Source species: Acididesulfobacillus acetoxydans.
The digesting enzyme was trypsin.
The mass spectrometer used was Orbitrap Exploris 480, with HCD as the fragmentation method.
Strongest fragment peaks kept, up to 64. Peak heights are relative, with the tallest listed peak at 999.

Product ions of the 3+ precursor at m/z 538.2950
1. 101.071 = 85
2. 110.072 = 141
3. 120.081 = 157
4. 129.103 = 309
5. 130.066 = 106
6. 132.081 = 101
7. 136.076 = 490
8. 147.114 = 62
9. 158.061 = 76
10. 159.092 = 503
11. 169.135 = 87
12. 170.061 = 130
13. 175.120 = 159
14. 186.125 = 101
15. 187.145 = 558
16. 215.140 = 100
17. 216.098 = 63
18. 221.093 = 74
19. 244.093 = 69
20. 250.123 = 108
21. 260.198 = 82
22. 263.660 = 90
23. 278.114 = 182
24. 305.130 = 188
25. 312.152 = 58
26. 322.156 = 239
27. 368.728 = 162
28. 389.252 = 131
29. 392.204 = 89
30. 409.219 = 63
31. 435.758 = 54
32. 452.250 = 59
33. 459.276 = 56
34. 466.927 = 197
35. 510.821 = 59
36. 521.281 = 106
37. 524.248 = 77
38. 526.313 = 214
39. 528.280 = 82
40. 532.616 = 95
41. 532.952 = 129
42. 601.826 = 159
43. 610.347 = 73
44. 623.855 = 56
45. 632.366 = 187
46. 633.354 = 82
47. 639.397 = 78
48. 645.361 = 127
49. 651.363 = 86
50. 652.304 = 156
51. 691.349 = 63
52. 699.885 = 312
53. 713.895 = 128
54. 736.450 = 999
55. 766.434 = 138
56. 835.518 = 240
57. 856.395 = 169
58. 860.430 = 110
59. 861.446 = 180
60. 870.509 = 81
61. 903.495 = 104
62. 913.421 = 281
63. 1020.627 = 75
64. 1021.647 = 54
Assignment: WYNEGKVPLHTLR [secure]
Mods: none | Molecular formula: C75H113N21O19 | Monoisotopic mass: 1611.8522 Da | Share of listed intensity explained: 53% | Cleavages seen: 9 of 12 | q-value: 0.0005 | Neutral mass: 1611.863 Da | Specificity: one end was not made by the enzyme | Order not fixed by the main ion series: N3-E4, G5-K6, T11-L12
Annotation: 736.450 -> y6, 187.145 -> internal TL-CO, 159.092 -> immonium W, 136.076 -> immonium Y, 835.518 -> y7, 322.156 -> a2, 526.313 -> y4, 632.366 -> y11++, 278.114 -> internal YN, 368.728 -> y6++, 175.120 -> y1, 110.072 -> immonium H, 389.252 -> y3, 532.952 -> precursor-NH3+++ isotope, 713.895 -> y12++, 186.125 -> y3-H2O++, 215.140 -> internal TL, 532.616 -> precursor-NH3+++, 263.660 -> y4++, 639.397 -> y5, 1020.627 -> y9, 244.093 -> internal NE, 216.098 -> internal NE-CO, 510.821 -> y9++, 623.855 -> y11-NH3++